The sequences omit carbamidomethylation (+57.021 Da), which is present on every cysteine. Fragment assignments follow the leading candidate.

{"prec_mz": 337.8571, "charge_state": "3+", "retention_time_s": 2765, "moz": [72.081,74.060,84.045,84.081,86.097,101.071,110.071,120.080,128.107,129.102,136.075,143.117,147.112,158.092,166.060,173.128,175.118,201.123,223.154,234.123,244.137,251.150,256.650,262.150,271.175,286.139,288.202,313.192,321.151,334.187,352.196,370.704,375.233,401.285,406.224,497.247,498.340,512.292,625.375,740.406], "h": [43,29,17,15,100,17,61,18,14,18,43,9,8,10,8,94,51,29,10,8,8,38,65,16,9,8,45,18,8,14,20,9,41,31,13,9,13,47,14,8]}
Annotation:
| m/z | ion |
|---|---|
| 175.118 | y1 +R |
| 262.150 | y2 +S |
| 375.233 | y3 +L |
| 512.292 | y4 +H |
| 256.650 | y4²⁺ |
| 625.375 | y5 +I |
| 313.192 | y5²⁺ |
| 740.406 | y6 +D |
| 370.704 | y6²⁺ |
| 406.224 | y7²⁺ +A |
| 201.123 | b2 +TV |
| 158.092 | y1-NH3 |
| 244.137 | y2-H2O |
| 74.060 | a1 |
| 173.128 | a2 |
| 223.154 | IH-CO internal |
| 251.150 | IH internal |
| 286.139 | VAD internal |
| 72.081 | immonium V |
| 86.097 | immonium L/I |
| 110.071 | immonium H |
Peptide call: TVADIHLSR
Assignment confidence: 99%
Alternatives: none
Mods: none
Molecular formula: C43H74N14O14
Calculated monoisotopic mass: 1010.5509 Da
Mass error: -1.4 ppm
Matched intensity: 69%
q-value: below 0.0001
Observed mass: 1010.549 Da
Residues whose order the peaks leave open: T1-V2

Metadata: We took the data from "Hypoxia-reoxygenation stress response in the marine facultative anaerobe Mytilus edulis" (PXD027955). Source organism: Mytilus edulis. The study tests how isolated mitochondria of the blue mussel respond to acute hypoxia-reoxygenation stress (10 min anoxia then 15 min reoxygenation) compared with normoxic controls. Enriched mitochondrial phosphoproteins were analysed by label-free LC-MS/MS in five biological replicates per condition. Conditions of this sample: material: digestive gland mitochondria; extract: phosphoprotein enrichment; treatment: hypoxia-reoxygenation (10 min anoxia, 15 min reoxygenation). The digesting enzyme was trypsin. The peptides were measured on Q Exactive.